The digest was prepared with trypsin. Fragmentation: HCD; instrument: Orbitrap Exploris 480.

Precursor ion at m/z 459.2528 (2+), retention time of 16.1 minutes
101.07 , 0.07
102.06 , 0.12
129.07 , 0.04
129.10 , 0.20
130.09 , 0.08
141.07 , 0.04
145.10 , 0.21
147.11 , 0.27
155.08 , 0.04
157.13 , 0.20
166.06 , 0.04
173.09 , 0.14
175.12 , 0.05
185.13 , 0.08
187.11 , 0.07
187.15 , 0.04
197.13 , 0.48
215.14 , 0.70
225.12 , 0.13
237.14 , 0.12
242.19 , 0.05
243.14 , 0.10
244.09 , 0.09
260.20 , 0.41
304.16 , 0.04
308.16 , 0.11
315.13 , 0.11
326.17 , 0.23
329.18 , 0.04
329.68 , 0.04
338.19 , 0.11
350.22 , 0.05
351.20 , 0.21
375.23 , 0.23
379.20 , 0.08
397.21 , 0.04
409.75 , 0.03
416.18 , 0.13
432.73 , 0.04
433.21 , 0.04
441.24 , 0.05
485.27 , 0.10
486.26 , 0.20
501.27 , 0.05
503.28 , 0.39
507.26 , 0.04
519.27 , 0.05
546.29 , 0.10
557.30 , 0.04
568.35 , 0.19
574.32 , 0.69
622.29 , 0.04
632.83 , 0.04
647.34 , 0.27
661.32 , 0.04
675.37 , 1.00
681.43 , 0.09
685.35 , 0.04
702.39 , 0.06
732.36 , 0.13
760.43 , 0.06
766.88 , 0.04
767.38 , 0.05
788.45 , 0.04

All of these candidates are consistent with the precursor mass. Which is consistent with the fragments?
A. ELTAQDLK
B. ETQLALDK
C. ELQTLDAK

A. Count of matched b and y ions: 9 for A, 3 for B and 5 for C.

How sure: 99%
Peak annotations: 101.07 -> imm(Q), 102.06 -> a1, 129.10 -> y1-H2O, 130.09 -> y1-NH3, 145.10 -> int TA-CO, 147.11 -> y1, 155.08 -> int TA-H2O, 173.09 -> int TA, 215.14 -> a2, 225.12 -> b2-H2O, 242.19 -> y2-H2O, 243.14 -> b2, 244.09 -> int QD, 260.20 -> y2, 315.13 -> int AQD, 326.17 -> b3-H2O, 329.18 -> y6-H2O++, 329.68 -> y6-NH3++, 338.19 -> y6++, 375.23 -> y3, 397.21 -> b4-H2O, 416.18 -> int TAQD, 485.27 -> y4-H2O, 486.26 -> y4-NH3, 503.28 -> y4, 557.30 -> y5-NH3, 574.32 -> y5, 675.37 -> y6, 788.45 -> y7